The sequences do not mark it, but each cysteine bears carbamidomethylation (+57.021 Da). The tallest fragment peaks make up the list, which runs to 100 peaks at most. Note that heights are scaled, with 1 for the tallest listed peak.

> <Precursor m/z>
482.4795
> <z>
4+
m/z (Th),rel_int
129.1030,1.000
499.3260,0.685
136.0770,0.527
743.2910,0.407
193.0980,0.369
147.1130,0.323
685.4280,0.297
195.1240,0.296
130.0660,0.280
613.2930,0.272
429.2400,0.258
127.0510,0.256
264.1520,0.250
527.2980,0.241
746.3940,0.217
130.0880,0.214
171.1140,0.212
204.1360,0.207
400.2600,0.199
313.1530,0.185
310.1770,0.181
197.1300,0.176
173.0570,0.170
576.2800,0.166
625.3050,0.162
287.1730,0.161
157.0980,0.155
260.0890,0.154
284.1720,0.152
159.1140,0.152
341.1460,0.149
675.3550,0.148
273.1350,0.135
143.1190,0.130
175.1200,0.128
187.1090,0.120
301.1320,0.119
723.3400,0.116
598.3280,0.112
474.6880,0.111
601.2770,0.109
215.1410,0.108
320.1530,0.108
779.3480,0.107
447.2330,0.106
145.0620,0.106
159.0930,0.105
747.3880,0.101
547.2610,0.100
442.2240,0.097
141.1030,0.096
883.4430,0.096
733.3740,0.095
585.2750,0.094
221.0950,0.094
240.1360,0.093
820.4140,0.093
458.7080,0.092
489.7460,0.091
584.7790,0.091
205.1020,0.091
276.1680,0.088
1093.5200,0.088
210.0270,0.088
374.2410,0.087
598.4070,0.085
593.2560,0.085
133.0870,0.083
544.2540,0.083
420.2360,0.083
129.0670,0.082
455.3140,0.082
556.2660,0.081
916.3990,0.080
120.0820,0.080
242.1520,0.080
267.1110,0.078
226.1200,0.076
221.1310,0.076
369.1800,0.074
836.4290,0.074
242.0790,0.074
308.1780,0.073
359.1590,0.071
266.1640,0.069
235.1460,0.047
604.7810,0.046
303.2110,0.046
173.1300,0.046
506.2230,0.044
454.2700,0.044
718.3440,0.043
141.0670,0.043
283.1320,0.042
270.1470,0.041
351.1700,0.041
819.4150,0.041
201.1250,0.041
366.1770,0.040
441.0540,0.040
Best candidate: KNWDGTGGNNHAVEHYK (confidence 99%)
Modifications: none
Molecular formula: C83H119N27O27
Monoisotopic mass: 1925.8769 Da
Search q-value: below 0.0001
Labelled peaks: 129.1030 [y1-H2O]; 136.0770 [imm. Y]; 147.1130 [y1]; 613.2930 [y11 2+]; 746.3940 [y6]; 130.0880 [y1-NH3]; 310.1770 [y2]; 576.2800 [y4]; 675.3550 [y5]; 601.2770 [b5]; 447.2330 [y3]; 159.0930 [imm. W]; 547.2610 [y9-H2O 2+]; 442.2240 [y7 2+]; 883.4430 [y7]; 585.2750 [y10 2+ 13C]; 584.7790 [y10 2+]; 1093.5200 [y9-H2O]; 544.2540 [b4]; 556.2660 [y9 2+]; 226.1200 [b2-NH3]; 604.7810 [y11-NH3 2+]; 366.1770 [int. VEH]

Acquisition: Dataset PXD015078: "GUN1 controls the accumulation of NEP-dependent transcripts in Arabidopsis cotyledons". The sample comes from Arabidopsis thaliana. For digestion, trypsin was used. Mass spectrometer: Q Exactive.